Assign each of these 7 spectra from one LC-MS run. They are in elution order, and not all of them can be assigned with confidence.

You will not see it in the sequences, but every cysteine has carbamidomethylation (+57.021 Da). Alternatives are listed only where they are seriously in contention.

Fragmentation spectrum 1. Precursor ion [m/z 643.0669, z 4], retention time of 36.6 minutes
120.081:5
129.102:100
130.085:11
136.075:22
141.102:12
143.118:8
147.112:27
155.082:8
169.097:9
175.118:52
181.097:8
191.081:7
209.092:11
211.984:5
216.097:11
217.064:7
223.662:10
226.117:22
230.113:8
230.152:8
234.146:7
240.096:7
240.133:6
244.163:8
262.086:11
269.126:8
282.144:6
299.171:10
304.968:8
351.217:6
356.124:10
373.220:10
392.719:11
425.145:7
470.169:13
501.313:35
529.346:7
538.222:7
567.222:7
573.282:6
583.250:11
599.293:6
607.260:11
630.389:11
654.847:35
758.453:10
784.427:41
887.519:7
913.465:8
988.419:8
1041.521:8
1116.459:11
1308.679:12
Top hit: EPM(ox)NLASQMNKPGIQEPADKPTR via the M+1 peak
Assignment confidence: fairly high, 90%
Elemental formula: C107H178N32O37S2
Organism: Mus musculus
Measured neutral mass: 2568.238 Da (M+1 peak)
Interpreted peaks: 175.12 = y_1 | 784.43 = y_7 | 654.85 = y_12(2+) | 501.31 = y_4 | 470.17 = b_4-H2O | 1308.68 = y_12 | 392.72 = y_7(2+) | 209.09 = b_2-H2O | 583.25 = b_5-H2O | 373.22 = y_3 | 356.12 = b_3-H2O | 299.17 = int. NLA | 913.47 = y_8 | 1041.52 = y_9

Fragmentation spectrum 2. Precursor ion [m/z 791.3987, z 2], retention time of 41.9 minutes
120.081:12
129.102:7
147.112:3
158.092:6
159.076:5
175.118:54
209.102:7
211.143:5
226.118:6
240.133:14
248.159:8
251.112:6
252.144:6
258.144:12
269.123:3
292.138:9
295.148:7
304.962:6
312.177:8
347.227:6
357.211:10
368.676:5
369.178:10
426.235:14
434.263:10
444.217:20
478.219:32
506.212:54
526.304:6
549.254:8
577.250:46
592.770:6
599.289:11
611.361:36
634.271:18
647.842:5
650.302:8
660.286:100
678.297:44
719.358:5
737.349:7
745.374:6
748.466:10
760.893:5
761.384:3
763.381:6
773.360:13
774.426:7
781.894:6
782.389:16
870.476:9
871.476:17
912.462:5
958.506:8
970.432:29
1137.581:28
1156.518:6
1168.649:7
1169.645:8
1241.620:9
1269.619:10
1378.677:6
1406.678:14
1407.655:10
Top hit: SAERPQWDSVLHR via the M+1 peak
Assignment confidence: high, 99%
Elemental formula: C68H105N23O21
Organism: Mus musculus
Measured neutral mass: 1580.783 Da (M+1 peak)
Interpreted peaks: 175.12 = y_1 | 611.36 = y_5 | 970.43 = b_8 | 1137.58 = y_9 | 444.22 = b_4 | 782.39 = parent-NH3(2+) | 1406.68 = b_12 | 1269.62 = b_11 | 1241.62 = a_11 | 312.18 = y_2 | 295.15 = y_2-NH3 | 781.89 = parent-H2O(2+) | 158.09 = y_1-NH3 | 1378.68 = a_12 | 159.08 = b_2 | 912.46 = y_7

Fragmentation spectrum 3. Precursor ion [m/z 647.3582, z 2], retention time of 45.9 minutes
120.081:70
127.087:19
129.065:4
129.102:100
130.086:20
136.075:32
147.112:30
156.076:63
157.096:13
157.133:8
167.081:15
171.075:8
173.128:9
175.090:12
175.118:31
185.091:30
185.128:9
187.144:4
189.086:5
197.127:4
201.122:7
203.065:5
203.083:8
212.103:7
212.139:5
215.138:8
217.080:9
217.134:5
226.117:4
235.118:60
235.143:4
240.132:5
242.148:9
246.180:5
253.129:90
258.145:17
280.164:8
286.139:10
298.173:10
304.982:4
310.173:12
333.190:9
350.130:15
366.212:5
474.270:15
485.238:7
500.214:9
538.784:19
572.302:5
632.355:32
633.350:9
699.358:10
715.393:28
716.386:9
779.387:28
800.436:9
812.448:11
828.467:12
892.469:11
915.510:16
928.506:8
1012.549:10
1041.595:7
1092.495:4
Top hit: KTTIENIQLPH
Assignment confidence: medium, 80%
Also possible: another sequence or form (very low, 20%)
Measured neutral mass: 1292.702 Da
Interpreted peaks: 253.13 = y_2 | 156.08 = y_1 | 235.12 = y_2-H2O | 928.51 = b_8 | 1041.60 = b_9 | 212.14 = b_2-H2O | 366.21 = y_3

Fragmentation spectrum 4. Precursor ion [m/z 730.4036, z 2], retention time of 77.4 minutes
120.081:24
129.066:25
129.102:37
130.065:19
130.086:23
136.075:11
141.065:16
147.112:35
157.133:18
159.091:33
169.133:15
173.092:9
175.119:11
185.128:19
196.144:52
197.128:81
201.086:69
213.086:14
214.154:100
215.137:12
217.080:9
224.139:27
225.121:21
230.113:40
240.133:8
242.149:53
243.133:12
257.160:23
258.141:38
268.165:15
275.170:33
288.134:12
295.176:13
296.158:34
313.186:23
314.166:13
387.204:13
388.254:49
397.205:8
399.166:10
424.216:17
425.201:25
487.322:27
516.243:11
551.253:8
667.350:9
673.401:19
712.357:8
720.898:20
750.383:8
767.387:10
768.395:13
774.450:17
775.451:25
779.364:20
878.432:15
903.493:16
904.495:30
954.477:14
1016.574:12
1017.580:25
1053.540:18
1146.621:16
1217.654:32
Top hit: QLAELETWVLQK via the M+2 peak
Assignment confidence: high, 99%
Elemental formula: C67H108N16O20
Organism: Mus musculus
Measured neutral mass: 1458.793 Da (M+2 peak)
Interpreted peaks: 214.15 = a_2 | 201.09 = int. AE | 242.15 = b_2 | 388.25 = y_3 | 258.14 = y_2-NH3 | 129.10 = y_1-H2O | 147.11 = y_1 | 296.16 = b_3-NH3 | 159.09 = imm. W | 275.17 = y_2 | 904.50 = y_7 13C | 487.32 = y_4 | 224.14 = b_2-H2O | 425.20 = b_4-NH3 | 1017.58 = y_8 13C | 775.45 = y_6 13C | 257.16 = y_2-H2O | 313.19 = b_3 | 130.09 = y_1-NH3 | 225.12 = b_2-NH3 | 185.13 = int. LA | 673.40 = y_5 | 157.13 = int. LA-CO | 774.45 = y_6 | 424.22 = b_4-H2O | 903.49 = y_7 | 295.18 = b_3-H2O | 387.20 = int. TWV | 768.40 = b_7-H2O 13C | 243.13 = int. EL | 288.13 = int. TW | 1016.57 = y_8 | 215.14 = int. EL-CO | 516.24 = int. ETWV | 767.39 = b_7-H2O | 173.09 = int. AE-CO

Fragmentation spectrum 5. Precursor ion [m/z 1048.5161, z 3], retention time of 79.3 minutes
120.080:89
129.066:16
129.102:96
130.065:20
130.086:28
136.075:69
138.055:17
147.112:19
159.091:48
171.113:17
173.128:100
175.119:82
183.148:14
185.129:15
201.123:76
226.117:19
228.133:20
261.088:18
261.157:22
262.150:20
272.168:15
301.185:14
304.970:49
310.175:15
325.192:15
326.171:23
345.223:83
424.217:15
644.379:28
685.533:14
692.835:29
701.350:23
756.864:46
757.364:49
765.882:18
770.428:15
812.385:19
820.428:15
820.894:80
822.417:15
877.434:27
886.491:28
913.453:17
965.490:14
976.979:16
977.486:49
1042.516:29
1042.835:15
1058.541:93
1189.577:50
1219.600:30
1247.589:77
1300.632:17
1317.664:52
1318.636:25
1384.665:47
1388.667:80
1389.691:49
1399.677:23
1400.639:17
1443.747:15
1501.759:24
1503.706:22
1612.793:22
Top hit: WEFIRDGETIHQQLAQMGDLEAIDVAR via the M+2 peak
Assignment confidence: fairly high, 90%
Elemental formula: C137H213N39O44S
Organism: Mus musculus
Measured neutral mass: 3142.526 Da (M+2 peak)
Interpreted peaks: 1058.54 = y_10 | 120.08 = imm. F | 345.22 = y_3 | 175.12 = y_1 | 820.89 = b_13(2+) | 1388.67 = y_13 | 1247.59 = b_10 | 1317.66 = y_12 | 1189.58 = y_11 | 977.49 = b_16(2+) 13C | 757.36 = b_12(2+) 13C | 159.09 = imm. W | 1384.67 = b_11 | 756.86 = b_12(2+) | 1219.60 = a_10 | 1042.52 = b_17(2+) | 692.84 = b_11(2+) | 886.49 = y_8 | 644.38 = y_6 | 877.43 = b_14(2+) | 1501.76 = y_14 | 261.16 = int. FI | 1612.79 = y_15-NH3 | 812.39 = b_13-NH3(2+) | 171.11 = int. VA | 1300.63 = y_12-NH3 | 976.98 = b_16(2+) | 185.13 = int. LA

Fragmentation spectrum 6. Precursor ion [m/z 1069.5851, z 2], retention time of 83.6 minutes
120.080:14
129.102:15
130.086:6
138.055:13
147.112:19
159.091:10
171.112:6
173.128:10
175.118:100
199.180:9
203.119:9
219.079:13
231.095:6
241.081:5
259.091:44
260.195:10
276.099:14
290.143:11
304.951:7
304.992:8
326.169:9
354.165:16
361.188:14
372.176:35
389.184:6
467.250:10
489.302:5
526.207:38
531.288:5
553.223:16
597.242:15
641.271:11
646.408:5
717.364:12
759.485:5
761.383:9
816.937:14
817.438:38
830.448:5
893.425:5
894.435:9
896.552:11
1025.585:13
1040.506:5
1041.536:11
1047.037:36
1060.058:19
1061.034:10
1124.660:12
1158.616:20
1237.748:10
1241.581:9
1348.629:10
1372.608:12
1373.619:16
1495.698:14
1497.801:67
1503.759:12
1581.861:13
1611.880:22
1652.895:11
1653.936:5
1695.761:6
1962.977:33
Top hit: EELLANTELVEHITTALIK via the M+1 peak
Assignment confidence: high, 99%
Elemental formula: C95H161N23O32
Organism: Mus musculus
Measured neutral mass: 2137.156 Da (M+1 peak)
Interpreted peaks: 259.09 = b_2 | 372.18 = b_3 | 147.11 = y_1 | 354.17 = b_3-H2O | 129.10 = y_1-H2O | 1581.86 = y_14 | 1025.59 = y_9 | 1124.66 = y_10 | 1652.90 = y_15 | 896.55 = y_8 | 467.25 = b_4-H2O | 260.20 = y_2 | 1237.75 = y_11 | 231.10 = a_2 | 130.09 = y_1-NH3 | 759.49 = y_7 | 646.41 = y_6 | 241.08 = b_2-H2O

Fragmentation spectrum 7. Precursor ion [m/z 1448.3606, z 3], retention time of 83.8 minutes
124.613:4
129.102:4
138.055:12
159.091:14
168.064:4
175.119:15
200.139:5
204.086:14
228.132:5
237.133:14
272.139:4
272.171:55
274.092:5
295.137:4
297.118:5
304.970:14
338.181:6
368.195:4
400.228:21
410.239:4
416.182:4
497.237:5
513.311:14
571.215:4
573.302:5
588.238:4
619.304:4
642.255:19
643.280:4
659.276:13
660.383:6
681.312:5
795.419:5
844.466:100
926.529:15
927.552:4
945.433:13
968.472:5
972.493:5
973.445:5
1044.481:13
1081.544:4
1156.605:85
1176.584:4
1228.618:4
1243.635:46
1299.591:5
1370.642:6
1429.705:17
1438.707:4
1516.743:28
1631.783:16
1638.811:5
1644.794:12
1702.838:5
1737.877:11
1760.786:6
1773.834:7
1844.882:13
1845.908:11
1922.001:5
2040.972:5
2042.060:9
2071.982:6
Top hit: TGNWEAPVDSTTGGLEQDVAQLNIAEQSWSPSQPSFLQPR via the M+2 peak
Assignment confidence: fairly high, 90%
Elemental formula: C189H286N52O66
Organism: Mus musculus
Measured neutral mass: 4342.060 Da (M+2 peak)
Interpreted peaks: 844.47 = y_7 | 1156.61 = y_10 | 272.17 = y_2 | 1243.64 = y_11 | 1516.74 = y_13 | 400.23 = y_3 | 642.26 = b_6-NH3 | 1429.71 = y_12 | 175.12 = y_1 | 513.31 = y_4 | 159.09 = imm. W | 1844.88 = y_16 | 659.28 = b_6 | 1644.79 = y_14 | 1773.83 = y_15 | 660.38 = y_5 | 2071.98 = y_18 | 228.13 = int. LN | 573.30 = int. PSFLQ | 200.14 = int. LN-CO | 588.24 = b_5 | 571.22 = b_5-NH3

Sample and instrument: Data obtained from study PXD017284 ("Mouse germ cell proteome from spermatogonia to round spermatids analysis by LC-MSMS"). Source species: Mus musculus. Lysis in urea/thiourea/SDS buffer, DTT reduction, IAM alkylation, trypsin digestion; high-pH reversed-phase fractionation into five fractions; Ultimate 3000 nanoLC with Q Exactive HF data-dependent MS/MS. The sample: material: male germ cells; fraction: fraction 3. Proteins were subjected to digestion with trypsin. Fragmentation by HCD; spectra measured on Q Exactive HF.